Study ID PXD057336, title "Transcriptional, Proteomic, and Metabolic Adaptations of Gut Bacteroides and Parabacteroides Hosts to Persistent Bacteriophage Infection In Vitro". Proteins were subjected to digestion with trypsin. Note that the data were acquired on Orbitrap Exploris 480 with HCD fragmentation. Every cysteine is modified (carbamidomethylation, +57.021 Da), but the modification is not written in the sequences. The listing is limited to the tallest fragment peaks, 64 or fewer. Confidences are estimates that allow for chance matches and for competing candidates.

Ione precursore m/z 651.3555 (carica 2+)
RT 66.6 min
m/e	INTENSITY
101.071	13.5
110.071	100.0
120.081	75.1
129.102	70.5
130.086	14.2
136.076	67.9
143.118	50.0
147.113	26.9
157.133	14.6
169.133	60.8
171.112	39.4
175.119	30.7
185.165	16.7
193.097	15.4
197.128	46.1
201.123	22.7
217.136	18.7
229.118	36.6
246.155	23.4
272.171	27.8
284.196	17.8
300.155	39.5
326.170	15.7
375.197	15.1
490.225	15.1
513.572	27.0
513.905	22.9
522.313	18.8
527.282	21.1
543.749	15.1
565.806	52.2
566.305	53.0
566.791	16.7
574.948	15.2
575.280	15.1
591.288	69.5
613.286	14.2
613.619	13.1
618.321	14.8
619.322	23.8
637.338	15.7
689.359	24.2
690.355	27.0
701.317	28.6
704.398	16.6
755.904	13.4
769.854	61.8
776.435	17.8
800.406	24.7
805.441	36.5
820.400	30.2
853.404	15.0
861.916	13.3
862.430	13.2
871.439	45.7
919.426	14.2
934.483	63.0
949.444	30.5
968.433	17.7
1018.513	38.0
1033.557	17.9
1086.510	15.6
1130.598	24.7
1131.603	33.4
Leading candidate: AVLFAYDIHPR
Estimated confidence: 99%
Next best: none
Mods: none
Elemental formula: C62H92N16O15
Monoisotopic mass: 1300.6928 Da
Error: +2.8 ppm
Bonds covered: 8 of 10
Measured neutral mass: 1300.696 Da
Stretches of unproven order: A1-V2, I8-H9
Peak identities: imm(H) = 110.07, imm(F) = 120.08, imm(Y) = 136.08, a2 = 143.12, b2 = 171.11, y1 = 175.12, y2 = 272.17, b3 = 284.20, y4 = 522.31, y9^2 = 566.31, y5-18 = 619.32, y5 = 637.34, y6 = 800.41, y7 = 871.44, y8 = 1018.51, y9 = 1131.60
Probable second peptide in the scan: AVPVETIVETSR/2 at m/z 650.86, with y6 = 704.40, y7 = 805.44, y8 = 934.48, y9 = 1033.56, y10 = 1130.60